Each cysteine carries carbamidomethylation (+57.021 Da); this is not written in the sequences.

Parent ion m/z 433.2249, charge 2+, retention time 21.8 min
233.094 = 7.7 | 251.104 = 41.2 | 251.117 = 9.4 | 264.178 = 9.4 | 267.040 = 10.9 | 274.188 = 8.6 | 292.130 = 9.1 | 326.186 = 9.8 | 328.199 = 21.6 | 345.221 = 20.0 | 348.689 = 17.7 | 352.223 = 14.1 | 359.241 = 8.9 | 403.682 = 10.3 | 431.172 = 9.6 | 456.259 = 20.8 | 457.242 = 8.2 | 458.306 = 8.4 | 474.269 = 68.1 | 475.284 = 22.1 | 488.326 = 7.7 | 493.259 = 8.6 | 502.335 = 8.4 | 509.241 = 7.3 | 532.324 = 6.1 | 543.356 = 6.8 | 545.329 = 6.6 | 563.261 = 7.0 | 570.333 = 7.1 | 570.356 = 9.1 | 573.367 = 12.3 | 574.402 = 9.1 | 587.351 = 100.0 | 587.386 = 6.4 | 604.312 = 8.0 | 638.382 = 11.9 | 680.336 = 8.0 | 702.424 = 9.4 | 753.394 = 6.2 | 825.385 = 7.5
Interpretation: DYIEAVR (confidence 0.99)
Bond coverage: 4 of 6
Organism: Brucella abortus
Stretches of unproven order: D1-Y2, V6-R7
Fragment assignments:
m/z 251.104: a2
m/z 274.188: y2
m/z 328.199: y3-NH3
m/z 345.221: y3
m/z 456.259: y4-H2O
m/z 457.242: y4-NH3
m/z 474.269: y4
m/z 570.333: y5-NH3
m/z 587.351: y5

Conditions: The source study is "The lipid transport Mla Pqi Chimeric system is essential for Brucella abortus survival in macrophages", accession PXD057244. Species of origin: Brucella abortus. Sample details: material: cell lysate; extract: Strep-tag affinity pull-down of MpcA (MagStrep XT beads). The protease here was trypsin. Source instrument: timsTOF Pro.